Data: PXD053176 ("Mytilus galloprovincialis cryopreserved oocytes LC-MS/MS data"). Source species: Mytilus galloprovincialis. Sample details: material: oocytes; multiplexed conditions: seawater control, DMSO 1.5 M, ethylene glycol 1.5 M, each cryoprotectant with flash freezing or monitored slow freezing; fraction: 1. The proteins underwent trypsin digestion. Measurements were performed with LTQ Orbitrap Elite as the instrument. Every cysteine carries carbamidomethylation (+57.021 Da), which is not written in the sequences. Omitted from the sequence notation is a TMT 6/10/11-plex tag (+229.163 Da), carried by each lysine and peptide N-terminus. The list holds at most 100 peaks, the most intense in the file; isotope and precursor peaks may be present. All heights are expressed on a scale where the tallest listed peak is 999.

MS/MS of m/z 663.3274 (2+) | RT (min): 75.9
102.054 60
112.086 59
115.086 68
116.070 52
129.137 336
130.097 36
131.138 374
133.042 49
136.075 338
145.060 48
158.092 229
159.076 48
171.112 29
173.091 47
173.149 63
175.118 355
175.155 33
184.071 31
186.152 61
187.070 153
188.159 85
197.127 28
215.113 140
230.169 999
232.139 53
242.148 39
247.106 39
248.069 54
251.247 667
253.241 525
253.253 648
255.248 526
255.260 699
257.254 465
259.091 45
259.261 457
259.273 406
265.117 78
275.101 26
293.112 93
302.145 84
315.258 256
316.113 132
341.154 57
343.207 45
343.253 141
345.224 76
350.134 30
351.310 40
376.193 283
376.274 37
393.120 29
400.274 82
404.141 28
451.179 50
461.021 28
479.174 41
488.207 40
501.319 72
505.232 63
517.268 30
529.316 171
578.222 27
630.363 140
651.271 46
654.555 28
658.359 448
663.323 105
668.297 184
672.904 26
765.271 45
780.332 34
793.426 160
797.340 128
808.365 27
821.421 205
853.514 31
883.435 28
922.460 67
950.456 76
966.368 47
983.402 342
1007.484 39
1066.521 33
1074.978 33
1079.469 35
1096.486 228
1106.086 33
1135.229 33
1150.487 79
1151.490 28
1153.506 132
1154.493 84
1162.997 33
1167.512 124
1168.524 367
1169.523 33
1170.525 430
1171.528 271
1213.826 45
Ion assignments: 175.118 is y1, 232.139 is y2, 376.193 is y4, 505.232 is y5, 668.297 is y6, 797.340 is y7, 983.402 is y9, 343.253 is b1, 400.274 is b2, 529.316 is b3, 658.359 is b4, 821.421 is b5, 950.456 is b6, 1007.484 is b7, 158.092 is y1-NH3, 215.113 is y2-NH3, 302.145 is y3-NH3, 488.207 is y5-NH3, 651.271 is y6-NH3, 966.368 is y9-NH3, 315.258 is a1, 501.319 is a3, 630.363 is a4, 793.426 is a5, 663.323 is precursor^2+, 316.113 is int GEE, 350.134 is int YEG, 479.174 is int GEEY, 102.054 is immonium E, 112.086 is immonium R-NH3, 136.075 is immonium Y, 230.169 is whole tag, 129.137 is reporter ion, 131.138 is reporter ion
Possible sequences: {"IGEEYEGSGR": "99%"}
Mods: only the fixed ones | Formula: C53[13C]4H89N14[15N]O21 | Monoisotopic mass: 1324.6462 Da | Mass error: -4.5 ppm | Intensity explained: 43% | Cleavages seen: 9 of 9 | Protein match: Deleted in malignant brain tumors 1 protein (MGAL_10B070199, A0A8B6FSS5) | Protein's organism: Mytilus galloprovincialis | Neutral mass: 1324.640 Da